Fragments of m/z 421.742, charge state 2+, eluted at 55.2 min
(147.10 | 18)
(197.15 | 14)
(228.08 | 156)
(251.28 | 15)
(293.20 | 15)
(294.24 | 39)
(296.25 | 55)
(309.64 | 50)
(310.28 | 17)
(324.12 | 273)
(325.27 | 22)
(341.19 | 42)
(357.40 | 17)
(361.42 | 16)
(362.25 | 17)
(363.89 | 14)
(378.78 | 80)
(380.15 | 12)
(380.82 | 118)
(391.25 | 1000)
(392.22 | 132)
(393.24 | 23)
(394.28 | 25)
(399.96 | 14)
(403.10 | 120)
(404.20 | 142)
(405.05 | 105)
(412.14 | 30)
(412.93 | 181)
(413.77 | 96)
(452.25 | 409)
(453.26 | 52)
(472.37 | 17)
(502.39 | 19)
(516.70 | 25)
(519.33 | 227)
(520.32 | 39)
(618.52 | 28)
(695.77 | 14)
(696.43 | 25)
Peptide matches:
1) [-17.0265]-QIVQPFK (low, 50%)
2) [-17.0265]-QLVQPFK (low, 50%)
Observed mass: 841.469 Da
Assigned peaks, taking the likeliest candidate: 147.10 [y_1] | 294.24 [y_2] | 296.25 [a_3] | 309.64 [y_5²⁺] | 324.12 [b_3] | 391.25 [y_3] | 392.22 [y_3 13C] | 412.93 [prec-H2O²⁺] | 452.25 [b_4] | 453.26 [b_4 13C] | 519.33 [y_4] | 520.32 [y_4 13C] | 618.52 [y_5] | 696.43 [b_6]

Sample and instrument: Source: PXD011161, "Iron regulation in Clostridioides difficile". organism=Clostridioides difficile 050-P50-2011. Cells lysed by sonication in urea/thiourea/CHAPS buffer, acetone precipitation, SDS-PAGE with lanes cut into 10 slices, in-gel trypsin digestion; nanoLC (self-packed C18, 80 min acetic acid/acetonitrile gradient) on an Orbitrap Elite. Experimental condition: material: cells (cytoplasmic proteome); genotype: wild type; treatment: high iron; dose: 15 µM iron; time: exponential growth phase; medium: Clostridium difficile minimal medium (CDMM). The protein sample was treated with trypsin for digestion. The spectra come from LTQ Orbitrap Elite, and fragmentation was by CID. Expect fragment mass errors of up to 0.5 m/z.